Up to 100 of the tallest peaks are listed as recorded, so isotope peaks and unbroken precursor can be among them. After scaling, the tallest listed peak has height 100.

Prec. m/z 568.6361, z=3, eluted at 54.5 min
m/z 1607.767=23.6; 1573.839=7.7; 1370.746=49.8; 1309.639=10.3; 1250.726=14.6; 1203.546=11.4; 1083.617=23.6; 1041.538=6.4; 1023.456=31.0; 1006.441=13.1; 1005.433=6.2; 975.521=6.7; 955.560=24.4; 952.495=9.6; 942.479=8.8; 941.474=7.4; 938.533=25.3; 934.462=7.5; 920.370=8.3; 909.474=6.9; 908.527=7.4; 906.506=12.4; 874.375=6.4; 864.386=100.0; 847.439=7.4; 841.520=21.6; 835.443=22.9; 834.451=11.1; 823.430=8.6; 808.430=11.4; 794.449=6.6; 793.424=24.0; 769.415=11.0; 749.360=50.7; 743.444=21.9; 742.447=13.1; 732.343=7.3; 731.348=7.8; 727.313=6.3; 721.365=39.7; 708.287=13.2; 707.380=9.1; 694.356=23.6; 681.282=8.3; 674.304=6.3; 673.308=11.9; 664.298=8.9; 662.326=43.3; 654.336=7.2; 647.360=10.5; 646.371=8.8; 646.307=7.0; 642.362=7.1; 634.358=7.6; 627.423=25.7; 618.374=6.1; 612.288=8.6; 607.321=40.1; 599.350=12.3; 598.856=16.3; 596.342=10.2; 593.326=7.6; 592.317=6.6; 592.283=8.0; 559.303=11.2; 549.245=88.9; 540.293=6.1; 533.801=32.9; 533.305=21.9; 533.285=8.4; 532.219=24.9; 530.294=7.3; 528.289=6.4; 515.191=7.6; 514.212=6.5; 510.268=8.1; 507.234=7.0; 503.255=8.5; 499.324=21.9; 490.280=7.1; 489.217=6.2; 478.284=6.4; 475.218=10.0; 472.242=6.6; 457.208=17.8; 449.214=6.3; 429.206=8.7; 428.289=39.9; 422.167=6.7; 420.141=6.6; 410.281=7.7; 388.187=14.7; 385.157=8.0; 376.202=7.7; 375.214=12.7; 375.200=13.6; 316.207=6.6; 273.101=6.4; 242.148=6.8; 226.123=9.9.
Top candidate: EGFC[Propionamide]LQNVDKAPLAK, very high, 99%
Mods: propionamide on C4
Formula: C75H122N20O23S
Theoretical neutral mass: 1702.8712 Da
Precursor error: +8.9 ppm
Explained intensity: 23%
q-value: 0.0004
Taxon: Homo sapiens
Neutral mass: 1702.886 Da
Peak identities:
  428.289 y(4)
  457.208 internal-QNVD
  478.284 y(9)++
  499.324 y(5)
  533.305 y(10)-H2O++
  533.801 y(10)-NH3++
  598.856 y(11)++
  627.423 y(6)
  742.447 y(7)
  841.520 y(8)
  938.533 y(9)-NH3
  955.560 y(9)
  1083.617 y(10)
  1370.746 y(12)

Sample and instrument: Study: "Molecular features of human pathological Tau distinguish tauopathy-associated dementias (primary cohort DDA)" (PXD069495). The sample is from Homo sapiens. Experimental condition: material: cerebral cortex; clinical group: Alzheimer disease; extract: sarkosyl-insoluble fraction. enzyme=trypsin. Tandem mass spectra were obtained on timsTOF Pro.